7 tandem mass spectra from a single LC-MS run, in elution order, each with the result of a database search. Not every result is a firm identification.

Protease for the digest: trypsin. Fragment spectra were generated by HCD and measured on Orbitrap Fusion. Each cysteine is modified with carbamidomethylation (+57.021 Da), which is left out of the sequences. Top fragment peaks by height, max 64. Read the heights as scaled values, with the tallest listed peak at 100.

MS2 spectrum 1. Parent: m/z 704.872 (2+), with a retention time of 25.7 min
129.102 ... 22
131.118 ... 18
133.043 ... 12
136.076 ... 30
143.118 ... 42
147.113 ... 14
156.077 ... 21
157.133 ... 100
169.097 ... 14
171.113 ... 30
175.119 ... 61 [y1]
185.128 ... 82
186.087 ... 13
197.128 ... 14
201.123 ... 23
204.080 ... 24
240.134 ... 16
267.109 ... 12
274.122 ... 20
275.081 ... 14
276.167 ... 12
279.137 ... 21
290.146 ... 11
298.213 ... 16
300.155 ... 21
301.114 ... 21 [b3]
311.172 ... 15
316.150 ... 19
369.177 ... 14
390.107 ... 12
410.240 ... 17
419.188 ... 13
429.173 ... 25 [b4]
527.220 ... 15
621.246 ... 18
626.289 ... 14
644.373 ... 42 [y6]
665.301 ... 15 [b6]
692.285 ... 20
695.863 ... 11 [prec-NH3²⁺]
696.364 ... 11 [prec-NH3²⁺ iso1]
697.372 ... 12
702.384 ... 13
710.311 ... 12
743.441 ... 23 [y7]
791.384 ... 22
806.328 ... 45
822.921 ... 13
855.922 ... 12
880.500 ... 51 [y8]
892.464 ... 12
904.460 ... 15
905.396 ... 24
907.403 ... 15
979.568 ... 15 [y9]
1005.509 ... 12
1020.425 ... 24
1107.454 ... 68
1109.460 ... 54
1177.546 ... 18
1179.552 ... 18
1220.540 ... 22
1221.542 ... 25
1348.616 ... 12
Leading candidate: DGQQVHVGEVLAR as its M+1 isotope
Match probability: 99%
Lower-ranked matches: none found
Calculated mass: 1406.7266 Da

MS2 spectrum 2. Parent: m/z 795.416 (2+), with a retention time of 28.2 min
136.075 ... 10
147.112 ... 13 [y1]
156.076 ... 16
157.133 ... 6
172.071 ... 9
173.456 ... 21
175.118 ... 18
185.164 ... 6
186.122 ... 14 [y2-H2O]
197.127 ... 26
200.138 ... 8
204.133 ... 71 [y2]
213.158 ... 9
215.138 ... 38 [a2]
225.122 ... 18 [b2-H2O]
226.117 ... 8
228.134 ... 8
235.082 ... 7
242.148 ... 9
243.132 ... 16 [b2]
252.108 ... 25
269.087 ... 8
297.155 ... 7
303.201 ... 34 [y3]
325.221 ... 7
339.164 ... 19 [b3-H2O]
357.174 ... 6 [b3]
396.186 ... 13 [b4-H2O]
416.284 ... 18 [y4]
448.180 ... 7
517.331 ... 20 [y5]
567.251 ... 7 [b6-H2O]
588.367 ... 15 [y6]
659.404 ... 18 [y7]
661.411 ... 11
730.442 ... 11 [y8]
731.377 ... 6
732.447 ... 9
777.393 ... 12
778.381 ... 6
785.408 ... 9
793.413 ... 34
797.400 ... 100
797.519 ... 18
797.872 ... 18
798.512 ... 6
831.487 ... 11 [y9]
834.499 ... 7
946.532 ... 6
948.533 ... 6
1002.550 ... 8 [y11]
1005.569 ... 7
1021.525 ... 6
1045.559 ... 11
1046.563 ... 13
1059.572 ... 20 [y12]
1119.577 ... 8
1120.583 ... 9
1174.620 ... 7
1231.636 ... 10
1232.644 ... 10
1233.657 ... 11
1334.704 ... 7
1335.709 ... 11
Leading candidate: ELNGNGGNTAAATLVGK as its M+3 isotope
Match probability: 99%
Lower-ranked matches: none found
Calculated mass: 1585.8060 Da

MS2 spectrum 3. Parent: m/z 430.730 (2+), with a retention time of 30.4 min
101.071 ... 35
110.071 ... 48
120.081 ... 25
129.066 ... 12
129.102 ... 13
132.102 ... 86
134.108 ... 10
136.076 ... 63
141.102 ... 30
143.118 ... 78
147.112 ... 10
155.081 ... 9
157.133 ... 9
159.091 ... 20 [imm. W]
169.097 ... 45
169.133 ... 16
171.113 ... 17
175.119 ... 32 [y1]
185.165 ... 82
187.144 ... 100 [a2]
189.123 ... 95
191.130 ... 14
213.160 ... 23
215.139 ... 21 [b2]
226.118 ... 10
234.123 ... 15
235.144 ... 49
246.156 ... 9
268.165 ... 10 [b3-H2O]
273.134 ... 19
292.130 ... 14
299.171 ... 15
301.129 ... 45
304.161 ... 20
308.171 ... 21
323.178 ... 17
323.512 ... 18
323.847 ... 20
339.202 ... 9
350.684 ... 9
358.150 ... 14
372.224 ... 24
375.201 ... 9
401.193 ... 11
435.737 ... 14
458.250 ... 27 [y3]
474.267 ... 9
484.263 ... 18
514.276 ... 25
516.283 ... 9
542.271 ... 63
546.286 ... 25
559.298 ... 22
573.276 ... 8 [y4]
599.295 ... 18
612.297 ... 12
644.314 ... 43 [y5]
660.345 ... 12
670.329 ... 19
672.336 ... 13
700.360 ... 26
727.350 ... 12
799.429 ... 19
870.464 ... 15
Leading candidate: TLADWPR as its M+2 isotope
Match probability: 65%
Lower-ranked matches: none found

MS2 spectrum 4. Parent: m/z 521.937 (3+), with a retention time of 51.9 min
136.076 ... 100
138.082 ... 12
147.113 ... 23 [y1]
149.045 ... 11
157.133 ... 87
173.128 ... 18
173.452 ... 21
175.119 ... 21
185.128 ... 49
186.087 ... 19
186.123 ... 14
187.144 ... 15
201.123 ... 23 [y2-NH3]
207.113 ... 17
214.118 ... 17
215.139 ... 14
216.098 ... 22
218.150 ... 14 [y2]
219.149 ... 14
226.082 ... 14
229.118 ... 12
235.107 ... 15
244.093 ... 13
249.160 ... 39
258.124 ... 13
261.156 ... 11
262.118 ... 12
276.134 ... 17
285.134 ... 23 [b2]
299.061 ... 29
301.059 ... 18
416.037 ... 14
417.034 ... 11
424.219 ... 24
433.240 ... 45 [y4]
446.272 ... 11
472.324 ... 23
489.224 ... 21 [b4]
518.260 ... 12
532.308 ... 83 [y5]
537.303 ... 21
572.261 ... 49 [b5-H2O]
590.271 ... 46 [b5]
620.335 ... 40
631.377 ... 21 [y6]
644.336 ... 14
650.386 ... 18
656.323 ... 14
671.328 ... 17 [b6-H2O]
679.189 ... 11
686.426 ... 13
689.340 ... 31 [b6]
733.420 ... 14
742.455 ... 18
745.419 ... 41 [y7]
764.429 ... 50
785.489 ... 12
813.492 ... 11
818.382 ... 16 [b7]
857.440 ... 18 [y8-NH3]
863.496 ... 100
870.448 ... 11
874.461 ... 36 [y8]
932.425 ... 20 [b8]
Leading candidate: HFGFTVENVVNTAK as its M+1 isotope
Match probability: 99%
Lower-ranked matches: none found
Calculated mass: 1561.7889 Da

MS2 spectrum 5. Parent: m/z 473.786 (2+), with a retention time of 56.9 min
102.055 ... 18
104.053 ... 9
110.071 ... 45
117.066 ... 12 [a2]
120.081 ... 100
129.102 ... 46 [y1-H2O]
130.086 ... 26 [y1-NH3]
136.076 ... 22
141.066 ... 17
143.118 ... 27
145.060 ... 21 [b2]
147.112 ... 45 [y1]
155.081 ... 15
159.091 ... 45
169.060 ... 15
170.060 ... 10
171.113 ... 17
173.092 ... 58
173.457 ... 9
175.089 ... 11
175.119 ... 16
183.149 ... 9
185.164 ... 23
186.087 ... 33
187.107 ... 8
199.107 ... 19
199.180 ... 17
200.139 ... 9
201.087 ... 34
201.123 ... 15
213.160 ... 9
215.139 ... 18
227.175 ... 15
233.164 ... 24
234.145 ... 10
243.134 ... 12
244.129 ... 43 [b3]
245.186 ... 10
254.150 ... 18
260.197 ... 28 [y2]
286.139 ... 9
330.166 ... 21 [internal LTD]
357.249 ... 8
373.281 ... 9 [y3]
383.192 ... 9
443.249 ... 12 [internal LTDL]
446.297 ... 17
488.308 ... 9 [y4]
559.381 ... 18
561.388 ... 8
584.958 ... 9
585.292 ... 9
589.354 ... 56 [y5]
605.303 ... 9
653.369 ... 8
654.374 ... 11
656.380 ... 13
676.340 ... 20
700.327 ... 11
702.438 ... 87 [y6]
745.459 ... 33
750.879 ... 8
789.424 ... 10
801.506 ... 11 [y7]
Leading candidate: SGVLTDLLK as its M+1 isotope
Match probability: 99%
Lower-ranked matches: none found
Calculated mass: 944.5542 Da

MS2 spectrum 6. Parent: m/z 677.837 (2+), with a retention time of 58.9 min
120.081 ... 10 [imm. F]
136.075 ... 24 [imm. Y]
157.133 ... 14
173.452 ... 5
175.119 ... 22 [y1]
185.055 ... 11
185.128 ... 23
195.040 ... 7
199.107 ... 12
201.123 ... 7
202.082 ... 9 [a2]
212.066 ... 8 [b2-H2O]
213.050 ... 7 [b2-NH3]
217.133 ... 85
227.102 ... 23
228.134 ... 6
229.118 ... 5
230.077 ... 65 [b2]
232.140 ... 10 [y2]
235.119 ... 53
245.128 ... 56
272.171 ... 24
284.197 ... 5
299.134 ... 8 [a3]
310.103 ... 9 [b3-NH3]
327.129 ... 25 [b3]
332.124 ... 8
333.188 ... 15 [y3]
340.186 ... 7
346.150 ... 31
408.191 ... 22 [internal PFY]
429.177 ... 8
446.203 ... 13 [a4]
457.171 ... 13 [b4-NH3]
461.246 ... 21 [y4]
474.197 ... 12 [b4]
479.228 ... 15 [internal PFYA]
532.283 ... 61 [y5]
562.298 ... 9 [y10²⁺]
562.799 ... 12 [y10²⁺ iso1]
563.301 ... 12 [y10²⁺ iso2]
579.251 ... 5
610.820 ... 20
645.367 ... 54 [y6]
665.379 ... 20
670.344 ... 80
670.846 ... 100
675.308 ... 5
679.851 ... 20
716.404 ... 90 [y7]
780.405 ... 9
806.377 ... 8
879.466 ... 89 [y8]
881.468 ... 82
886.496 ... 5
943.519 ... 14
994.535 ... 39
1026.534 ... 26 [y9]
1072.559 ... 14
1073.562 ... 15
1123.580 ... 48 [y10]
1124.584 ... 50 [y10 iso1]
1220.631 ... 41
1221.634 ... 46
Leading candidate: DNPFYALAQTGR as its M+2 isotope
Match probability: 99%
Lower-ranked matches: none found
Calculated mass: 1351.6521 Da

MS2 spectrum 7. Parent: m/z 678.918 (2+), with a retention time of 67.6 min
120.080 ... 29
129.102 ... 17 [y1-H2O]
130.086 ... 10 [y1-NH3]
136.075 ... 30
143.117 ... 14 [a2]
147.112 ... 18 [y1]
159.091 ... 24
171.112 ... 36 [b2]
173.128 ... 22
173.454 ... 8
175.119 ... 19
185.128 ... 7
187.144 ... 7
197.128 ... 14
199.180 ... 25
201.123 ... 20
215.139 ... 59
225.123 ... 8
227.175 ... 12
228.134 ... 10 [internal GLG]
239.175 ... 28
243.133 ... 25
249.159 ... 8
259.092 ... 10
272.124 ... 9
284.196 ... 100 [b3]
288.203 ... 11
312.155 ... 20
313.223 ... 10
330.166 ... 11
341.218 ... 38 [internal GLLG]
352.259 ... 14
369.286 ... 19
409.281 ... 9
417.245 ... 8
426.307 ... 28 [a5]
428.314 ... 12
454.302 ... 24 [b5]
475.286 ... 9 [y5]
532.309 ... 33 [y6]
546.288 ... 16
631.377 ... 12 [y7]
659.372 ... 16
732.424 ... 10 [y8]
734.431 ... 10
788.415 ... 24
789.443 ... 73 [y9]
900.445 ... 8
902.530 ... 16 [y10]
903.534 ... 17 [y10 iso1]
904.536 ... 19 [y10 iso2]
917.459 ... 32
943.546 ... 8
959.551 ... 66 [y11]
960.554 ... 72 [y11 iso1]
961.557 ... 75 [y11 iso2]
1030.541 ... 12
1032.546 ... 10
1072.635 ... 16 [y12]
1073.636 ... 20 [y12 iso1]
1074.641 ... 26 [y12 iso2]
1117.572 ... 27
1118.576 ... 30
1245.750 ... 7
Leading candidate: IGLLGLGTVGGGTLK as its M+1 isotope
Match probability: 99%
Lower-ranked matches: none found
Calculated mass: 1354.8184 Da